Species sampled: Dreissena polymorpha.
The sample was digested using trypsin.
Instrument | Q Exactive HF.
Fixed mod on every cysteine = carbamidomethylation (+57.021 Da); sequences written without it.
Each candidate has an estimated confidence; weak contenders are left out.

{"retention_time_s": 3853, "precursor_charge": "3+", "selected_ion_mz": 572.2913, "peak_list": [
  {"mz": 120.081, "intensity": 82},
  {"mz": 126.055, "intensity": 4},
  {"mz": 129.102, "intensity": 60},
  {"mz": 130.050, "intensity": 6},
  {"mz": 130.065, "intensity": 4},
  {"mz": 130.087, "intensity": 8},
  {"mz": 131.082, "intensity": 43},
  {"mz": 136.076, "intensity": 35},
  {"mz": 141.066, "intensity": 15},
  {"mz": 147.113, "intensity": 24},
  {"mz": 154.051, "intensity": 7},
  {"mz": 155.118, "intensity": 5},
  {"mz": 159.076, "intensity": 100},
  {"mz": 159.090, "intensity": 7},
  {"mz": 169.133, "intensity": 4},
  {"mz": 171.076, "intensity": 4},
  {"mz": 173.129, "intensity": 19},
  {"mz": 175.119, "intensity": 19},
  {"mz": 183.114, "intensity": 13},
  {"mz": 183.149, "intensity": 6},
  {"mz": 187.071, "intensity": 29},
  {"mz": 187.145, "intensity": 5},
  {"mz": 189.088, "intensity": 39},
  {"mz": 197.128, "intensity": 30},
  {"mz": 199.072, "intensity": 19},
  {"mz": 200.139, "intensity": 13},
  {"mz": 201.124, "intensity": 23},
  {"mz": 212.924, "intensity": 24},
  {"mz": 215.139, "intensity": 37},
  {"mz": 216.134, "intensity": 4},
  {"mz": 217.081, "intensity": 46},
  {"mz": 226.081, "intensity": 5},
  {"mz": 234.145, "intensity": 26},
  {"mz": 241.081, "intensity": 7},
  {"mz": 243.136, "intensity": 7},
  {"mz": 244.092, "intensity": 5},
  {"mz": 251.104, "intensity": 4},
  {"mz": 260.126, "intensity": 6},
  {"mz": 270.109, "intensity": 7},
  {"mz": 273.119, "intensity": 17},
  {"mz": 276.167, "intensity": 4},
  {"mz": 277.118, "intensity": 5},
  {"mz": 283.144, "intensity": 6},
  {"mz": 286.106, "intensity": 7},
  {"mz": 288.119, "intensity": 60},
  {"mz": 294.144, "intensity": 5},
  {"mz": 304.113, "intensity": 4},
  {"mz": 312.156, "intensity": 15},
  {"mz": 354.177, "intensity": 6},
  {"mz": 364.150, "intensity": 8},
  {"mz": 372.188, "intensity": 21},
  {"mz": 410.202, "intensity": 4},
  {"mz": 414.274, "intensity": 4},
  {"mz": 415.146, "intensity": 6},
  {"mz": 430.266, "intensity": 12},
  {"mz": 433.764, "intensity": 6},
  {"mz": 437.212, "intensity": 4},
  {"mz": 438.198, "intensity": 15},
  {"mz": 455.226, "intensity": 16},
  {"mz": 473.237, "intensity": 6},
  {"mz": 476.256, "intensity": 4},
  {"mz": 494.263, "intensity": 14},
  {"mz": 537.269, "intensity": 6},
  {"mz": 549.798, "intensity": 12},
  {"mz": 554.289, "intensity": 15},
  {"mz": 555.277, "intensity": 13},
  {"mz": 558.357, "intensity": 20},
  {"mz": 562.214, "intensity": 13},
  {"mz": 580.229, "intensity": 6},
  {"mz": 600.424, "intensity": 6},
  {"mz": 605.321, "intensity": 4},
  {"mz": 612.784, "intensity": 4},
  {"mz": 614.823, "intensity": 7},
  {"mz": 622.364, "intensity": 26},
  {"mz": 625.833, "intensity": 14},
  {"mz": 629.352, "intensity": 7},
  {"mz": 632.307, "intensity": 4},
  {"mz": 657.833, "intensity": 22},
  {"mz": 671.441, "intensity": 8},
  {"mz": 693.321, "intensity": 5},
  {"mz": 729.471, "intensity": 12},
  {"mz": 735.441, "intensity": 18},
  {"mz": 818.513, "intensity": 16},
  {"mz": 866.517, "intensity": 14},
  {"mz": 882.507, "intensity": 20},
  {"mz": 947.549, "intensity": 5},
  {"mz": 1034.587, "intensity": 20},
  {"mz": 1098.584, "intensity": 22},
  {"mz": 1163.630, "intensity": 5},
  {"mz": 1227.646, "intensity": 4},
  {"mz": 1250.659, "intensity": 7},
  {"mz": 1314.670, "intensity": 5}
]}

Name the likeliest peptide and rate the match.
TGEISESEFIKM(ox)LSK
Confidence in the match: 0.99

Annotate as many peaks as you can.
120.081	imm F
129.102	y1-H2O
130.087	y1-NH3
131.082	a2
141.066	b2-H2O
147.113	y1
159.076	b2
216.134	y2-H2O
234.145	y2
260.126	a3
270.109	b3-H2O
286.106	int(SES-H2O)
288.119	b3
304.113	int(SES)
364.150	int(SEF)
430.266	y4-CH4SO
476.256	y4-H2O
494.263	y4
549.798	y9++
558.357	y5-CH4SO
622.364	y5
625.833	y11-CH4SO++
657.833	y11++
671.441	y6-CH4SO
735.441	y6
818.513	y7-CH4SO
882.507	y7
1034.587	y9-CH4SO
1098.584	y9
1163.630	y10-CH4SO
1250.659	y11-CH4SO
1314.670	y11